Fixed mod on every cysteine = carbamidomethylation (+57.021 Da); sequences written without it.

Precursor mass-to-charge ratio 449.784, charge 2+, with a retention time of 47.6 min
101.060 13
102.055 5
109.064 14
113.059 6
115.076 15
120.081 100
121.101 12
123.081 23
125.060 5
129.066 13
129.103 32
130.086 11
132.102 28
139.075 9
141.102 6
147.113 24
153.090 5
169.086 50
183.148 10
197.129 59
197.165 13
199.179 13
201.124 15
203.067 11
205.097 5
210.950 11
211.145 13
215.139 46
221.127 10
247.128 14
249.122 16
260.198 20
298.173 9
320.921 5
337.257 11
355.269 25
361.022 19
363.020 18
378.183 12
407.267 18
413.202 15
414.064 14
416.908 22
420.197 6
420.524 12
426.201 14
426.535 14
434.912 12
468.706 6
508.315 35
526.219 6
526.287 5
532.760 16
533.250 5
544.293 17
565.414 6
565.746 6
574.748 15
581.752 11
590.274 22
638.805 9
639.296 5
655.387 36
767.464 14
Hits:
1. KLLPLSDL 0.50
Measured neutral mass: 897.553 Da
Marked peaks:
132.10 → y1
355.27 → b3
544.29 → y5
767.46 → b7
247.13 → y2
337.26 → b3-H2O
565.41 → b5
526.29 → y5-H2O

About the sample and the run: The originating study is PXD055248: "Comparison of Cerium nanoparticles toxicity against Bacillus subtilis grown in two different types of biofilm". The sample under study is from Bacillus subtilis. Sample conditions: strain: NCIB3610. Peptides were produced with trypsin as the protease. Instrument: Q Exactive.